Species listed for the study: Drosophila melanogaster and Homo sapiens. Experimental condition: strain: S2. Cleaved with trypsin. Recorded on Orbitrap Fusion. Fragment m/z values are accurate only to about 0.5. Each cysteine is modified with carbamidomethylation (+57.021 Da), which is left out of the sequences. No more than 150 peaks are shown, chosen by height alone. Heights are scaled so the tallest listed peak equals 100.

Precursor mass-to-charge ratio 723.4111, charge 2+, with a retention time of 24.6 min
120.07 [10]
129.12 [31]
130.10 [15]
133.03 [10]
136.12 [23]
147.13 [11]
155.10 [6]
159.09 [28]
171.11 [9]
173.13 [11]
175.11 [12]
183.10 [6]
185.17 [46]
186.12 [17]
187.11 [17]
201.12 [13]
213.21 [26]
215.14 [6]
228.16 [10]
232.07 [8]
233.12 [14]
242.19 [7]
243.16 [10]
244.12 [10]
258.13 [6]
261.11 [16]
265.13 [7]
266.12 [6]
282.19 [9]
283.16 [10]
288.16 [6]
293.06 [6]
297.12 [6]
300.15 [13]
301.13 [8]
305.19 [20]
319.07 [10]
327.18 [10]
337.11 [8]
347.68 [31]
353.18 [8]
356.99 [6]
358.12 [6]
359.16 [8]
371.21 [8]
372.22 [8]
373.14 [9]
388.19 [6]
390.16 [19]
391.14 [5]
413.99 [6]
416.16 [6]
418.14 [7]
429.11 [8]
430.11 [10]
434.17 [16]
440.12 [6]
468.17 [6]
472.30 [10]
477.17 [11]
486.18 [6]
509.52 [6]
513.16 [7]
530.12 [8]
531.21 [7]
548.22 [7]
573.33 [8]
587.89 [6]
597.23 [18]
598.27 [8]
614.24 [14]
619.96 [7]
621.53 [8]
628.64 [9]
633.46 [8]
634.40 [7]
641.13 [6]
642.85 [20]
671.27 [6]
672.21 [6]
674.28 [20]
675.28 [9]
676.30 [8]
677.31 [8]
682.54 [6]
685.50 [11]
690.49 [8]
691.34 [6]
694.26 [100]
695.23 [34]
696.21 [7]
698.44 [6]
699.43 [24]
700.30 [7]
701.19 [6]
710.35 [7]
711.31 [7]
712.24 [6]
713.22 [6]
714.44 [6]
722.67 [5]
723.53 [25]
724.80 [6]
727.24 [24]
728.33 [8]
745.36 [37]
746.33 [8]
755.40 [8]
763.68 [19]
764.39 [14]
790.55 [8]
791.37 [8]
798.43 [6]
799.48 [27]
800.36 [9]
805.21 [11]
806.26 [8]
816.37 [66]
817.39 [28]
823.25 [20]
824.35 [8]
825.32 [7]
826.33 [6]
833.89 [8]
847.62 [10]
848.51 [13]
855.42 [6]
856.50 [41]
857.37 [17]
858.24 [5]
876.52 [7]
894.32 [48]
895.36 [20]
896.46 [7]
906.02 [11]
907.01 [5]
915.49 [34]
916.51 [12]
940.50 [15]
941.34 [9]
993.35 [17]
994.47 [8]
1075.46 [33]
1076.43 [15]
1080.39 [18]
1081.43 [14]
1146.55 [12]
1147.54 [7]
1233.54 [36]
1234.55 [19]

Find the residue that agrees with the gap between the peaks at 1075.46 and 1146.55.
Difference 71.09, in line with alanine (A) (residue mass 71.04).

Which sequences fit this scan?
IVSACVAATTLALR (99%)

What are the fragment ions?
y1 at 175.11; a2 at 185.17; y2 at 288.16; b3 at 300.15; b4-H2O at 353.18; y3 at 359.16; b4 at 371.21; y7++ at 373.14; y4 at 472.30; b5-H2O at 513.16; y5 at 573.33; y6 at 674.28; y6 M+1 at 675.28; y7 at 745.36; y7 M+1 at 746.33; y8-H2O at 798.43; y8 at 816.37; y8 M+1 at 817.39; b9-H2O at 855.42; y9 at 915.49; y9 M+1 at 916.51; y10 at 1075.46; y10 M+1 at 1076.43; y11 at 1146.55; y11 M+1 at 1147.54; y12 at 1233.54; y12 M+1 at 1234.55

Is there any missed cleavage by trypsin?
None present.